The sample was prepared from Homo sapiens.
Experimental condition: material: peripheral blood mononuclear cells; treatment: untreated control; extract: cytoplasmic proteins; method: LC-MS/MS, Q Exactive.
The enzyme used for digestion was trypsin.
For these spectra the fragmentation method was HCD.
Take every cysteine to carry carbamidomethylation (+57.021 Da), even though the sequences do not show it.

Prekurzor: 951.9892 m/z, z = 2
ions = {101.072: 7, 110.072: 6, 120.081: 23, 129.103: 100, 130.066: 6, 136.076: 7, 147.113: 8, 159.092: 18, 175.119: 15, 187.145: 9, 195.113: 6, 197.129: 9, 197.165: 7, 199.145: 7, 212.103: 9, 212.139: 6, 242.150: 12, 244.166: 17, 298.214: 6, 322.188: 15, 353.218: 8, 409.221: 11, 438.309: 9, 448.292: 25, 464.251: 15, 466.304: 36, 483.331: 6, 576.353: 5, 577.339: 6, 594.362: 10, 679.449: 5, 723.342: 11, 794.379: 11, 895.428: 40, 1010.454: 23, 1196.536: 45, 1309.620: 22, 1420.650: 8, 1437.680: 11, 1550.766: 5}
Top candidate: [Gln->pyro-Glu]-QIKLQIWDTAGQESFR
Conf.: 0.99
Elemental formula: C86H131N23O26
Intensity explained: 65%
Backbone bonds with an ion: 11 of 15
Explained peaks: 1196.536 = y10, 895.428 = y8, 466.304 = b4, 448.292 = b4-18, 1010.454 = y9, 120.081 = Imm-F, 1309.620 = y11, 159.092 = Imm-W, 322.188 = y2, 175.119 = y1, 242.150 = LQ internal, 794.379 = y7, 723.342 = y6, 409.221 = y3, 1437.680 = y12, 594.362 = b5, 438.309 = a4, 197.129 = a2, 353.218 = b3, 1420.650 = y12-17, 101.072 = Imm-Q, 483.331 = IKLQ internal, 577.339 = b5-17, 1550.766 = y13, 576.353 = b5-18